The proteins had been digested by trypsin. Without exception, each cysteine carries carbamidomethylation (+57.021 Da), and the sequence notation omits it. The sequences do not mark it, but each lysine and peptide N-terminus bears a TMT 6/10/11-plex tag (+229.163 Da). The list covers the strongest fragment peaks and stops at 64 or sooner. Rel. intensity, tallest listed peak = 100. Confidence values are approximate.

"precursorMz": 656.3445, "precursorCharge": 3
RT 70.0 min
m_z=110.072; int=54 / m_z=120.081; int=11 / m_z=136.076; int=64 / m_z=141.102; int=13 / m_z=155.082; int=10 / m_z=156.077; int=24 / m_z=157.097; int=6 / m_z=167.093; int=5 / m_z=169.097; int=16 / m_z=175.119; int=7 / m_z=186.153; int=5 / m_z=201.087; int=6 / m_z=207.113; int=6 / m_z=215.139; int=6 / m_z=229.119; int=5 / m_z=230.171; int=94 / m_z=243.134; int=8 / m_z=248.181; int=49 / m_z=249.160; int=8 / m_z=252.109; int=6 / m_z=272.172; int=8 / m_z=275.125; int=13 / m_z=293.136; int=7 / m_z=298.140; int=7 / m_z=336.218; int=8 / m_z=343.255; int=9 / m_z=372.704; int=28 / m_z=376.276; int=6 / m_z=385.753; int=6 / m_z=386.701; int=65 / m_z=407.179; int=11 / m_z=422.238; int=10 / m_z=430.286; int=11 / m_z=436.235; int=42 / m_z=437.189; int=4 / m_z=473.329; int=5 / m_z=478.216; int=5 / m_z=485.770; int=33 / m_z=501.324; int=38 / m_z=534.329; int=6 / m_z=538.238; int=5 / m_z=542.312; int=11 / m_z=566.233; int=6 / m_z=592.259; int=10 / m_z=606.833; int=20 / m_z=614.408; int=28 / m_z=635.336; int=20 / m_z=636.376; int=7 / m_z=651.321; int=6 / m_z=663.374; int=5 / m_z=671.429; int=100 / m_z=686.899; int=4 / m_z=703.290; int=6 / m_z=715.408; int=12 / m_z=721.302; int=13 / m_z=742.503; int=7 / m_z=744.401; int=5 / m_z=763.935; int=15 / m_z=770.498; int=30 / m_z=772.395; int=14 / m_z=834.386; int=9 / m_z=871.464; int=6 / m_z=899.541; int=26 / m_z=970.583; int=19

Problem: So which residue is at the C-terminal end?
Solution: Histidine (H).

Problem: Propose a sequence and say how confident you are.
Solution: LSAIGVEAYLENAGGHH
How sure: secure

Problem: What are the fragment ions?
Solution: {"110.072": "H immonium", "136.076": "Y immonium", "156.077": "y1", "157.097": "internal-GV", "201.087": "internal-EA", "215.139": "internal-LE-CO", "229.119": "internal-VE", "230.171": "tag ion", "243.134": "internal-LE", "252.109": "internal-GGH", "275.125": "y2-H2O", "293.136": "y2", "343.255": "b1", "407.179": "y4", "430.286": "b2", "473.329": "a3", "478.216": "y5", "501.324": "b3", "592.259": "y6", "614.408": "b4", "671.429": "b5", "703.290": "y7-H2O", "721.302": "y7", "742.503": "a6", "770.498": "b6", "834.386": "y8", "899.541": "b7", "970.583": "b8"}

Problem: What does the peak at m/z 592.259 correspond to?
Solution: At m/z 592.259: y6, corresponding to the last 6 residues (NAGGHH), charge 1+.

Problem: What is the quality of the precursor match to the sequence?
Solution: Calculation gives m/z 656.3443, hence an error of +0.3 ppm.

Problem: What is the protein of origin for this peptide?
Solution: N5-carboxyaminoimidazole ribonucleotide mutase (pur6, Q8GMR3), residues 206 to 222.